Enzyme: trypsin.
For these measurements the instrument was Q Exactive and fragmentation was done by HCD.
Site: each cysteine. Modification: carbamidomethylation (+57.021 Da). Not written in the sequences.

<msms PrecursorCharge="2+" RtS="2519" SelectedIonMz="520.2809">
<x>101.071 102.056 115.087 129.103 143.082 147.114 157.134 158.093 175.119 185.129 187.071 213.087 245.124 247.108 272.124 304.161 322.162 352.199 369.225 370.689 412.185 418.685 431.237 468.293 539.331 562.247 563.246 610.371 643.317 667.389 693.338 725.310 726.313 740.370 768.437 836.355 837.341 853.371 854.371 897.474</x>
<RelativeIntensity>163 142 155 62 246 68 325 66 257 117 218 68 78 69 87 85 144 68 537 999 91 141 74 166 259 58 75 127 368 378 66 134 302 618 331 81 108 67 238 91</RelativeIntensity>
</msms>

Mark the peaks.
175.119: y1
369.225: y3
468.293: y4
539.331: y5
610.371: y6
667.389: y7
768.437: y8
897.474: y9
143.082: b2
272.124: b3
158.093: y1-NH3
352.199: y3-NH3
412.185: b5-H2O
115.087: a2
102.056: Imm-E

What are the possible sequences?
{"AAETGAAVPPR": "almost certain"}